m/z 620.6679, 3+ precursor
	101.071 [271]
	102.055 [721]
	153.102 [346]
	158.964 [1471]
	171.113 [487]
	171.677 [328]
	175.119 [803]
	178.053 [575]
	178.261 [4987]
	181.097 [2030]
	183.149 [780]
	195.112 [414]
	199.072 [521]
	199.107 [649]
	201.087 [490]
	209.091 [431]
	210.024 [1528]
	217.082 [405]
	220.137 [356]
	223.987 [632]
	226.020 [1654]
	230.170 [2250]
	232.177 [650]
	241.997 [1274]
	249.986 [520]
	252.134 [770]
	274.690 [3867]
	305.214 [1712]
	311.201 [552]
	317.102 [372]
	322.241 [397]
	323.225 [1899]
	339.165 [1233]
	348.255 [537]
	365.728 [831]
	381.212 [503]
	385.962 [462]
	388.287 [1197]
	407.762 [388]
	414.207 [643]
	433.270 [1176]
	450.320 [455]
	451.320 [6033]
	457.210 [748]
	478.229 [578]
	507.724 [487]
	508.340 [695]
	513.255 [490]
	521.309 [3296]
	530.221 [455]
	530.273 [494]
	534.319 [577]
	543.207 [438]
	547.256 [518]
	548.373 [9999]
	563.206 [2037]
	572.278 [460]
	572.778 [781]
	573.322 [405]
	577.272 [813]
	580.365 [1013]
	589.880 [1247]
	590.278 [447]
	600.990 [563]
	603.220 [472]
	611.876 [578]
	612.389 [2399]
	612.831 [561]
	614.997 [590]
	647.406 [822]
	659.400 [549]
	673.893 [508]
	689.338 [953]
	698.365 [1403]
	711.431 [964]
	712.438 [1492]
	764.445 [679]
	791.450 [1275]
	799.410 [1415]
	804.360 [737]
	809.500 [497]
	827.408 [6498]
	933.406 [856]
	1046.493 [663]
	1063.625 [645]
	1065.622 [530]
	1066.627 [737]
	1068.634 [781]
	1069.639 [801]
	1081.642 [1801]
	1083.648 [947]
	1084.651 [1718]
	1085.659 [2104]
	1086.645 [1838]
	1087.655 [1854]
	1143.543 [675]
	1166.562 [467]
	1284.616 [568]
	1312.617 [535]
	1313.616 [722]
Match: MLREPAEPTASEPK(tmtpro), probability 0.99
PTMs: a TMTpro tag on K14 | Molecular formula: C74[13C]7H135N19[15N]2O26S | Calculated monoisotopic mass: 1858.9783 Da | Precursor mass error: +1.9 ppm | Intensity explained: 32% | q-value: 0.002 | Protein: PDZ and LIM domain protein 4 (Pdlim4, P70271) | Location: 193-206 | Protein's organism: Mus musculus | Measured neutral mass: 1858.982 Da | Stretches of unproven order: M1-E4, P5-A6, P8-T9, S11-E12
Identified fragments:
451.32 → y1
548.37 → y2
274.69 → y2 2+
764.45 → y4
530.27 → b4
698.37 → b6
827.41 → b7
414.21 → b7 2+
513.26 → b9 2+
1312.62 → b12
659.40 → y3-H2O
799.41 → a7
1284.62 → a12
615.00 → prec-NH3 3+
102.06 → imm(E)
305.21 → intact tag
1313.62 → b12 isotope

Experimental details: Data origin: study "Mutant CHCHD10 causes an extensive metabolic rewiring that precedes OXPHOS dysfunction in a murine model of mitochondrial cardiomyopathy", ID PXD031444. The sample comes from Mus musculus. The sample: material: heart. Protease: trypsin. MS instrument: Orbitrap Fusion Lumos | fragmentation: HCD.